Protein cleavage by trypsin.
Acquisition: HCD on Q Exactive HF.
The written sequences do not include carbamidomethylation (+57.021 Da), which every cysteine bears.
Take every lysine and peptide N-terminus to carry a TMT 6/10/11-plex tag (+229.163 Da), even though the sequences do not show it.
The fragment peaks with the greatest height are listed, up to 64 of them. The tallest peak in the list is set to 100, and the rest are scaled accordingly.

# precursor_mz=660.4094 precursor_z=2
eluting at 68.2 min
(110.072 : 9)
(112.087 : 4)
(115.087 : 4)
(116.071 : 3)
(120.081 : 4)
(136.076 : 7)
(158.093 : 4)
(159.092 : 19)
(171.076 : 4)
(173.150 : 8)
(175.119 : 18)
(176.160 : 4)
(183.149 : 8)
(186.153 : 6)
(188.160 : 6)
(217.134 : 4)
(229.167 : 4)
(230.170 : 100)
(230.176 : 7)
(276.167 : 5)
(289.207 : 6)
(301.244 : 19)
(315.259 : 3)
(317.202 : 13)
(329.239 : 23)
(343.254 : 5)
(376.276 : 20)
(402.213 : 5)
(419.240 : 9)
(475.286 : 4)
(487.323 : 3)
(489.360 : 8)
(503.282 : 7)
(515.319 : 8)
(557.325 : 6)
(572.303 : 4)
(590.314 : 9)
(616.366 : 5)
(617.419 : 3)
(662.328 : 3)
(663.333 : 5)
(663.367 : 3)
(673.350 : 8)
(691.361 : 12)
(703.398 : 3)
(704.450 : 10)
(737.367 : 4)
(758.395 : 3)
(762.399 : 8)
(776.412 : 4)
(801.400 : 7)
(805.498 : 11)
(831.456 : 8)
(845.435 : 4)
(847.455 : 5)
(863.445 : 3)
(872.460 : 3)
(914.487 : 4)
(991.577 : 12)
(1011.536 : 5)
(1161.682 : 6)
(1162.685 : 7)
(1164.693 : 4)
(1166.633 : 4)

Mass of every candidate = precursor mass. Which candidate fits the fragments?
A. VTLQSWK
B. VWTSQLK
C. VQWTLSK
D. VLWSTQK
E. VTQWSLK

B = VWTSQLK.

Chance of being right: 0.99
Annotation: 230.170 [tag ion] | 329.239 [b1+] | 376.276 [y1+] | 301.244 [a1+] | 159.092 [imm W] | 991.577 [y6+] | 805.498 [y5+] | 704.450 [y4+] | 515.319 [b2+] | 489.360 [y2+] | 831.456 [b5+] | 616.366 [b3+] | 617.419 [y3+] | 703.398 [b4+] | 487.323 [a2+]